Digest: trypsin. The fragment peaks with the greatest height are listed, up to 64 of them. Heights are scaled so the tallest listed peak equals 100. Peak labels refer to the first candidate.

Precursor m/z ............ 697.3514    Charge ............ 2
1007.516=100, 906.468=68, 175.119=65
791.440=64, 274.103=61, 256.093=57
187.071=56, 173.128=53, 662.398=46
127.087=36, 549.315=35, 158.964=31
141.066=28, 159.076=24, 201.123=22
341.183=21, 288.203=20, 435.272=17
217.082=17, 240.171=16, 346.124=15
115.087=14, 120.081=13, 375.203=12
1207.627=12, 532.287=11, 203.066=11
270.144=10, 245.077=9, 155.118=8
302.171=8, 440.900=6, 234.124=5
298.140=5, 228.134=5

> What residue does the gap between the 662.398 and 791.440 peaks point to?
That is a gap of 129.042, so it matches glutamate (E) (residue mass 129.043).

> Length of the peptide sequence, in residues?
Its length is 12 residues.

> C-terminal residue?
Arginine (R)

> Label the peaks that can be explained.
y1 175.119
y2 288.203
y3 435.272
y4 549.315
y5 662.398
y6 791.440
y7 906.468
y8 1007.516
y10 1207.627
b2 187.071
b3 274.103
y4-NH3 532.287
b3-H2O 256.093
a2 159.076
internal SL-CO 173.128
internal SL 201.123
internal DS 203.066
internal TD 217.082
internal IN 228.134
internal DE 245.077
internal SLT 302.171
internal TDE 346.124
internal INF 375.203
F immonium 120.081

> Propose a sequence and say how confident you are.
1. ADSLTDEINFLR [0.99]